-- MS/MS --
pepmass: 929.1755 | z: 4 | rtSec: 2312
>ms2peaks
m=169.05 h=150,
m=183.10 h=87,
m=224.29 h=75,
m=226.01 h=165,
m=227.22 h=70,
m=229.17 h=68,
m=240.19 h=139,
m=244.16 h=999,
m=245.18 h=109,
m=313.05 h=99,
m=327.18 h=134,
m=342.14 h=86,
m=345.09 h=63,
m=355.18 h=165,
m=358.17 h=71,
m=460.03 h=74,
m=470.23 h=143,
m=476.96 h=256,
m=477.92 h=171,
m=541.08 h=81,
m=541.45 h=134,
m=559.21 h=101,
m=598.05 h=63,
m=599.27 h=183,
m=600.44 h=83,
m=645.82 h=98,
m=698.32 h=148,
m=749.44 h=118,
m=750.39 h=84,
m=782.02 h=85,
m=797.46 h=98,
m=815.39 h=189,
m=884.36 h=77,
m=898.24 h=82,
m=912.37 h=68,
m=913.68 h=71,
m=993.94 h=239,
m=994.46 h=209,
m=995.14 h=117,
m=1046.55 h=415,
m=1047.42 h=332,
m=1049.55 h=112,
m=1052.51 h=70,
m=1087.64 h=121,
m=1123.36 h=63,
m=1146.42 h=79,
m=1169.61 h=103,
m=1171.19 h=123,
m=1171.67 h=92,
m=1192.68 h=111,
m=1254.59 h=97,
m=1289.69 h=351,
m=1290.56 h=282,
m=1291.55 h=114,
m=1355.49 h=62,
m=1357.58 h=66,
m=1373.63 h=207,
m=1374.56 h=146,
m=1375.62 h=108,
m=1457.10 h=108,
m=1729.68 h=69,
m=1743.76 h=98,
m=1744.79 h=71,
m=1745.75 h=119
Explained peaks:
244.16: y2 +PK
749.44: y6
1192.68: y10
1289.69: y11 +P
1745.75: y15
993.94: y18^2+ +PGS
1171.19: y22^2+
1052.51: y29^3+
559.21: b5
1373.63: b12
342.14: y3-NH3
1049.55: y19-H2O^2+
1046.55: y29-H2O^3+
183.10: b2-H2O
1355.49: b12-H2O
1290.56: y11 13C
1374.56: b12 13C
Best match: LSEQTPEDKESEPAGEPGSVEEVPAEKDENFDPK
Probability: 0.90
Mods: none; Formula: C157H241N39O65; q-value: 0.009; Source protein: Zinc finger and BTB domain-containing protein 24 (Zbtb24, Q80X44); Location: 208-241; Order not fixed by the main ion series: L1-T5, P6-E12, P13-E16, P17-S19, V20-V23, A25-D28, E29-D32, P33-K34

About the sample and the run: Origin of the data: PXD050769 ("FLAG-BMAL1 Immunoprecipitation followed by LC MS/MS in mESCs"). The sample material stems from Mus musculus. The sample: strain: JM8 embryonic stem cells; material: nuclear extract; treatment: anti-FLAG immunoprecipitation; extract: anti-FLAG pull-down, on-bead tryptic digest. Proteolysis was carried out with trypsin. Setup: LTQ Orbitrap, HCD. Fragment tolerance: 0.5 m/z.